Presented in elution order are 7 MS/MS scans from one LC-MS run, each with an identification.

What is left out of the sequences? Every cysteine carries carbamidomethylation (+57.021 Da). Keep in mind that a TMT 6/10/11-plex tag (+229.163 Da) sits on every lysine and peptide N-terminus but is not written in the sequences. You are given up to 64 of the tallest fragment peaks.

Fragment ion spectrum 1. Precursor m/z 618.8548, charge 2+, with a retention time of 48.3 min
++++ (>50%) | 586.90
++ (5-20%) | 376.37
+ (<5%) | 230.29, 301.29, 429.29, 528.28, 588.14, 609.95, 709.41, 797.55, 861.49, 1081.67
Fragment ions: {"376.37": "y1 +K", "709.41": "y4 +AM(+15.99)D", "301.29": "b1 +A", "429.29": "b2 +Q", "528.28": "b3 +V", "861.49": "b6 +AM(+15.99)D", "609.95": "precursor-H2O++"}
Matches:
* AQVAM(+15.99)DK | good
Modified residues: oxidation on M5
Elemental formula: C47[13C]8H95N11[15N]2O16S
Share of listed intensity explained: 14%
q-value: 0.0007
Residues whose order the peaks leave open: A4-D6

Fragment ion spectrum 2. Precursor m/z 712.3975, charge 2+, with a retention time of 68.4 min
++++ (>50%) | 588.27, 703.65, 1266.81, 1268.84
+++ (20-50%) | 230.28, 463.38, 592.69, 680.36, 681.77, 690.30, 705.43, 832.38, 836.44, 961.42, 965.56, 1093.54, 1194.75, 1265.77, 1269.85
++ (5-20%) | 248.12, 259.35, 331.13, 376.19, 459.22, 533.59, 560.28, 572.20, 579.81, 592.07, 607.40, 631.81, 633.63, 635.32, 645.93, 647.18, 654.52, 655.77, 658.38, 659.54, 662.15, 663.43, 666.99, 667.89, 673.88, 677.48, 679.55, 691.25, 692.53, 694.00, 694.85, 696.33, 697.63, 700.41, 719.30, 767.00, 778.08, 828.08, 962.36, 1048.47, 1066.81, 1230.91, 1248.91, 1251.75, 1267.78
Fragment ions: {"376.19": "y1 +K", "463.38": "y2 +S", "705.43": "y4 +IE", "836.44": "y5 +M", "965.56": "y6 +E", "1093.54": "y7 +Q", "331.13": "b1 +T", "459.22": "b2 +Q", "588.27": "b3 +E", "719.30": "b4 +M", "832.38": "b5 +I", "961.42": "b6 +E", "1048.47": "b7 +S", "560.28": "a3", "703.65": "precursor-H2O++", "962.36": "b6 isotope"}
Matches:
* TQEMIESK | firm
Modified residues: only the fixed ones
Elemental formula: C55[13C]8H108N12[15N]2O20S
Share of listed intensity explained: 40%
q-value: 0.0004
Residues whose order the peaks leave open: none

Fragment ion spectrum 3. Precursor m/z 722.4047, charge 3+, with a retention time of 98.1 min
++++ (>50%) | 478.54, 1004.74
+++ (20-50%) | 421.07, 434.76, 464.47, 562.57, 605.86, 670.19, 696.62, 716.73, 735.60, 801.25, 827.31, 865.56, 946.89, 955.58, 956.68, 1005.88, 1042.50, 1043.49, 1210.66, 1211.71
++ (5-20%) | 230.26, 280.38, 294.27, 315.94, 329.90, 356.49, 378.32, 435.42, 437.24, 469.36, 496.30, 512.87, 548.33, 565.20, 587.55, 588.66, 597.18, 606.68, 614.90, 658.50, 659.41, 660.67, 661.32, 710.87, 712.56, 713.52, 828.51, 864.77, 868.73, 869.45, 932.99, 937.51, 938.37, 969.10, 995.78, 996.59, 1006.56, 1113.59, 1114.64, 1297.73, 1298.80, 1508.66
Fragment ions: {"437.24": "y3 +YVR", "565.20": "y4 +Q", "827.31": "y6 +MM", "1042.50": "y8 +SQ", "1113.59": "y9 +A", "1297.73": "y11 +SP", "587.55": "b1 +K", "294.27": "b1++", "658.50": "b2 +A", "329.90": "b2++", "378.32": "b3++ +P", "868.73": "b4 +L", "434.76": "b4++", "562.57": "b7++ +SPA", "670.19": "b9++ +SQ", "735.60": "b10++ +M", "801.25": "b11++ +M", "946.89": "b13++ +QY", "512.87": "y8-H2O++", "478.54": "y7++ or b5++", "548.33": "y4-NH3 or y9-H2O++", "605.86": "y10++ or b8++", "937.51": "b13-H2O++ or b5-H2O", "955.58": "b5 or y7", "1210.66": "y10 or b8", "716.73": "precursor-H2O+++", "659.41": "b2 isotope", "1043.49": "y8 isotope", "1114.64": "y9 isotope"}
Matches:
* KAPLSPASQMMQYVR | firm
Modified residues: only the fixed ones
Elemental formula: C90[13C]8H163N23[15N]2O25S2
Share of listed intensity explained: 52%
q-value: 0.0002
Residues whose order the peaks leave open: S5-P6, S8-Q9, V14-R15

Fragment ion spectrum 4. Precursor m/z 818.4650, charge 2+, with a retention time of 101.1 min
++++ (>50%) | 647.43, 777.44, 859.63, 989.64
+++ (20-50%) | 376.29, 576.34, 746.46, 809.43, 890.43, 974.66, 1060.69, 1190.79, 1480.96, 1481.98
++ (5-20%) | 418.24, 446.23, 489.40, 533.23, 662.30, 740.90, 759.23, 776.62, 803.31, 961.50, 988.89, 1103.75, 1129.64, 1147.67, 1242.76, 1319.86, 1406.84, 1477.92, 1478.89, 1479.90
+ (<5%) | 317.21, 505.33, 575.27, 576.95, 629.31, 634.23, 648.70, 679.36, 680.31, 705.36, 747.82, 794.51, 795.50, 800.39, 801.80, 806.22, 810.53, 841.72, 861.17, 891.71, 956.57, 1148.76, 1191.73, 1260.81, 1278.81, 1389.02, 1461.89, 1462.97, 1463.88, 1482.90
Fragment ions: {"376.29": "y1 +K", "489.40": "y2 +L", "576.34": "y3 +S", "647.43": "y4 +A", "746.46": "y5 +V", "859.63": "y6 +L", "974.66": "y7 +D", "1103.75": "y8 +E", "1190.79": "y9 +S", "1319.86": "y10 +E", "317.21": "b1 +S", "446.23": "b2 +E", "533.23": "b3 +S", "662.30": "b4 +E", "777.44": "b5 +D", "890.43": "b6 +L", "989.64": "b7 +V", "1060.69": "b8 +A", "1147.67": "b9 +S", "1260.81": "b10 +L", "629.31": "y4-H2O", "841.72": "y6-H2O", "956.57": "y7-H2O", "759.23": "b5-H2O", "1129.64": "b9-H2O", "1242.76": "b10-H2O", "418.24": "a2", "505.33": "a3", "634.23": "a4", "961.50": "a7", "809.43": "precursor-H2O++", "1148.76": "b9 isotope", "1191.73": "y9 isotope"}
Matches:
* SESEDLVASLK | firm
Modified residues: only the fixed ones
Elemental formula: C65[13C]8H124N14[15N]2O25
Share of listed intensity explained: 78%
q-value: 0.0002
Residues whose order the peaks leave open: none

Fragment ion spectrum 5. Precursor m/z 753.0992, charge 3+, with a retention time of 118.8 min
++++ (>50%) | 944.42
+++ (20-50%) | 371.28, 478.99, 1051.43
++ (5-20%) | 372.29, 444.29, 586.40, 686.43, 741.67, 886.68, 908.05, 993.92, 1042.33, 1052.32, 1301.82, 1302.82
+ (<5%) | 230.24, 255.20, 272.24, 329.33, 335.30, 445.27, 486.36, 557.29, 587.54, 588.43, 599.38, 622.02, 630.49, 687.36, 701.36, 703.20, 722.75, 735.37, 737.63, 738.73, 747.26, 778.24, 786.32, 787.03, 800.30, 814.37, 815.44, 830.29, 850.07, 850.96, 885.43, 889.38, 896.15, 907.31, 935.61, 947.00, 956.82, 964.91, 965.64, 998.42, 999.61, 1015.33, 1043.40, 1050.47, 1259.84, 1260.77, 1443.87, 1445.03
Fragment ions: {"272.24": "y2 +PR", "371.28": "y3 +V", "599.38": "y5 +LD", "478.99": "y6++ +K", "1259.84": "y9 +STD", "1443.87": "y11 +AL", "722.75": "y11++", "850.96": "y13++ +EQ", "444.29": "b2 +VD", "557.29": "b3 +L", "686.43": "b4 +E", "814.37": "b5 +Q", "885.43": "b6 +A", "1301.82": "b10", "830.29": "b11++ +K", "886.68": "b12++ +L", "944.42": "b13++ +D", "993.92": "b14++ +V", "1042.33": "b15++ +P", "372.29": "y3 isotope", "445.27": "b2 isotope", "1445.03": "y11 isotope"}
Matches:
* VDLEQALSTDKLDVPR | firm
Modified residues: only the fixed ones
Elemental formula: C93[13C]8H171N23[15N]2O32
Share of listed intensity explained: 59%
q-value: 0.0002
Residues whose order the peaks leave open: V1-D2, S8-D10

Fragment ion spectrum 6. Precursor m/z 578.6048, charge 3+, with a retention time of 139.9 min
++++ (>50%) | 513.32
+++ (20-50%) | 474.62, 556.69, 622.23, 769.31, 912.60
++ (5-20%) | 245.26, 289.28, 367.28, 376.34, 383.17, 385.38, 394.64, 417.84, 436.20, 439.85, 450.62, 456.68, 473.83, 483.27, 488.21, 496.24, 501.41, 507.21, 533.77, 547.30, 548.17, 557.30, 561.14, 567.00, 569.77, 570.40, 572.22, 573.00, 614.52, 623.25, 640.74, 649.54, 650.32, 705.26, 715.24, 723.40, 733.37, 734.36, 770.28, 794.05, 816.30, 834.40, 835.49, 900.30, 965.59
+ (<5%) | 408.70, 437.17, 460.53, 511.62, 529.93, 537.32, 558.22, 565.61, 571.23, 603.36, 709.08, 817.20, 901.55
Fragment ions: {"289.28": "y2 +NR", "436.20": "y3 +F", "507.21": "y4 +A", "622.23": "y5 +D", "769.31": "y6 +F", "385.38": "y6++", "900.30": "y7 +M", "450.62": "y7++", "501.41": "y8++ +T", "547.30": "b3 +EMG", "733.37": "b4 +W", "834.40": "b5 +T", "417.84": "b5++", "483.27": "b6++ +M", "556.69": "b7++ +F", "723.40": "b10++ +DAF", "474.62": "b6-H2O++", "640.74": "b9-H2O++", "437.17": "y3 isotope", "623.25": "y5 isotope", "770.28": "y6 isotope", "835.49": "b5 isotope"}
Matches:
* EMGWTMFDAFNR | firm
Modified residues: only the fixed ones
Elemental formula: C75[13C]4H113N18[15N]O21S2
Share of listed intensity explained: 42%
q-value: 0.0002
Residues whose order the peaks leave open: E1-G3, N11-R12

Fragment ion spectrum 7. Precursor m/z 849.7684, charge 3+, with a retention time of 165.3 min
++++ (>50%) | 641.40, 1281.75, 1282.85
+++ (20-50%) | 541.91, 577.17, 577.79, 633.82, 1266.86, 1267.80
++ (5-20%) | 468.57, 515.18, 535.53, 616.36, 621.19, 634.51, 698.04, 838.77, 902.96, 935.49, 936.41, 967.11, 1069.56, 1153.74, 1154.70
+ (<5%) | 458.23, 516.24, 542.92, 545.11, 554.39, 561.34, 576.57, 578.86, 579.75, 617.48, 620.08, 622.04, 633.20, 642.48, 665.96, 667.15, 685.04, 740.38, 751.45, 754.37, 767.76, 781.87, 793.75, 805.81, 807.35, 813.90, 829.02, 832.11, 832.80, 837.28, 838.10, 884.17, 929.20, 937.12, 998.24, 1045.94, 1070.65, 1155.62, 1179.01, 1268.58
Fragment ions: {"458.23": "y3 +PWR", "515.18": "y4 +G", "616.36": "y5 +T", "1069.56": "y10", "535.53": "y10++", "1281.75": "y12 +PD", "641.40": "y12++", "698.04": "y13++ +I", "807.35": "b4", "935.49": "b5 +Q", "541.91": "b6++ +F", "1153.74": "b7 +A", "1266.86": "b8 +I", "633.82": "b8++", "516.24": "y4 isotope", "617.48": "y5 isotope", "936.41": "b5 isotope", "1070.65": "y10 isotope", "1154.70": "b7 isotope", "1267.80": "b8 isotope", "1282.85": "y12 isotope"}
Matches:
* YIDWQFAIPDPEGAVTGPWR | good
Modified residues: only the fixed ones
Elemental formula: C118[13C]4H172N27[15N]O32
Share of listed intensity explained: 65%
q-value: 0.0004
Residues whose order the peaks leave open: Y1-W4, P9-D10, P11-V15, P18-R20

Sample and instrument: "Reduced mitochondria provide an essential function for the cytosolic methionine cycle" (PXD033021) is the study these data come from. The sample was prepared from Paratrimastix pyriformis. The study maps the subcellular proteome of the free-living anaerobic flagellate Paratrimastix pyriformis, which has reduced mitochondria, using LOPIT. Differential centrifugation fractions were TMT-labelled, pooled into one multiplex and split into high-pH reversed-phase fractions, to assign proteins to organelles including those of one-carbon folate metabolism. Sample details: material: cells; tmt channels: differential centrifugation subcellular fractions (LOPIT). Digestion: trypsin. Setup: Orbitrap Fusion, CID. The fragment scans are low resolution (about ±0.5 m/z).